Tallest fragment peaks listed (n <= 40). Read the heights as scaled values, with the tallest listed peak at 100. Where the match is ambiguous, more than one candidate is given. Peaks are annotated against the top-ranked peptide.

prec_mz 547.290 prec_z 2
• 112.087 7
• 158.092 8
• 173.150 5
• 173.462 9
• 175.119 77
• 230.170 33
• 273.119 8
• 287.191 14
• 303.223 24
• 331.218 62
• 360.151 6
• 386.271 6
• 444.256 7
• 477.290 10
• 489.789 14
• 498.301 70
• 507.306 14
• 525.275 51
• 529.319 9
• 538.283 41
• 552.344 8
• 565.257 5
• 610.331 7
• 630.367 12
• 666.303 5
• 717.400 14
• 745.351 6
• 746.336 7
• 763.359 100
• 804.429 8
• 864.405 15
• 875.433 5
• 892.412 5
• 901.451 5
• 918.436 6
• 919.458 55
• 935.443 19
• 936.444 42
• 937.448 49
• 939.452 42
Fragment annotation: {"y1 +R": 175.12, "y5": 565.26, "y6 +T": 666.30, "y7 +P": 763.36, "b1 +[TMT6plex]-T": 331.22, "b3 +PT": 529.32, "b4 +T": 630.37, "b5 +S": 717.40, "b6 +S": 804.43, "b7 +D": 919.46, "y1-NH3": 158.09, "y2-NH3": 273.12, "y3-NH3": 360.15, "y7-H2O": 745.35, "y7-NH3": 746.34, "b7-H2O": 901.45, "a1": 303.22, "precursor-H2O++": 538.28, "immonium R-NH3": 112.09, "tag ion": 230.17}
Possible peptides:
1. [TMT6plex]-TPTTSSDR [99%]
Formula: C41[13C]4H77N12[15N]O18
Matched intensity: 55%
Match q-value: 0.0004
Protein: Transmembrane protein 31 (TMEM31, Q5JXX7)
Taxon: Homo sapiens
Neutral mass: 1092.565 Da

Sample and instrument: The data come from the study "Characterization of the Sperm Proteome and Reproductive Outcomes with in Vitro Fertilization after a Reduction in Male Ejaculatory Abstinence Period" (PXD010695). Species: Homo sapiens. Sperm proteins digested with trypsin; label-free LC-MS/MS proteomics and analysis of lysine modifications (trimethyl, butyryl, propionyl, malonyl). The sample: material: sperm from semen; clinical group: normal. Proteins were proteolysed with trypsin. Instrument used: Orbitrap Fusion. Fragmentation used: HCD.